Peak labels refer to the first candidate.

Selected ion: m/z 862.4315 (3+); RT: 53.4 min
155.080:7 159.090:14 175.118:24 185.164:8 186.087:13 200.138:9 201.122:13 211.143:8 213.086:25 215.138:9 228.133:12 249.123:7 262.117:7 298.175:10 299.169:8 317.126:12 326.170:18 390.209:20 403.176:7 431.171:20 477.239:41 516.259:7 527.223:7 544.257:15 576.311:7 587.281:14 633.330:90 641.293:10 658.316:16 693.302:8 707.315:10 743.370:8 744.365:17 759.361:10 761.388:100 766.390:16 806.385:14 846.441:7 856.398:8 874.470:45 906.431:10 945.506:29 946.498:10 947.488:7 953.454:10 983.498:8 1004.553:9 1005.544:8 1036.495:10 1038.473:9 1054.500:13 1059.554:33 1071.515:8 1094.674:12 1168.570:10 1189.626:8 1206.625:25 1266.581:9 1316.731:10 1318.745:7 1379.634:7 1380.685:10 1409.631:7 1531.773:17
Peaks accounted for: 175.118 = y1, 390.209 = y3, 477.239 = y4, 576.311 = y5, 633.330 = y6, 761.388 = y7, 874.470 = y8, 945.506 = y9, 1059.554 = y10, 1206.625 = y11, 1531.773 = y14, 766.390 = y14^2, 228.133 = b2, 544.257 = b5, 707.315 = b6, 806.385 = b7, 953.454 = b8, 1054.500 = b9, 1266.581 = b11, 743.370 = y7-H2O, 744.365 = y7-NH3, 527.223 = b5-NH3, 1036.495 = b9-H2O, 200.138 = a2, 516.259 = a5, 186.087 = int NA, 213.086 = int PD, 249.123 = int FT, 262.117 = int FN, 299.169 = int NAI, 317.126 = int C(+57.02)GV, 326.170 = int PDI, 431.171 = int NC(+57.02)GV, 587.281 = int PDIFN, 658.316 = int PDIFNA
Top hit: INC(+57.02)GVYVFTPDIFNAIQGVSSQR
Probability correct: 99%
Alternative assignments: none close
Mods: carbamidomethylation on C3; Chemical formula: C115H177N31O35S; Theoretical neutral mass: 2584.2744 Da; Precursor mass error: -0.7 ppm; Explained intensity: 74%; Observed mass: 2584.273 Da; Residues the ladder does not order: I1-N2, C3-V5, P10-D11, S21-Q22

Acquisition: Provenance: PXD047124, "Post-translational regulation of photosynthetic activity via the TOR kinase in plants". The analysed material came from Nicotiana benthamiana. Experimental condition: material: leaf; treatment: biotin labelling; time: 30 min; extract: streptavidin enrichment of biotinylated proteins. Enzymatic digestion was performed using trypsin. MS2 spectra: HCD, acquired on Q Exactive.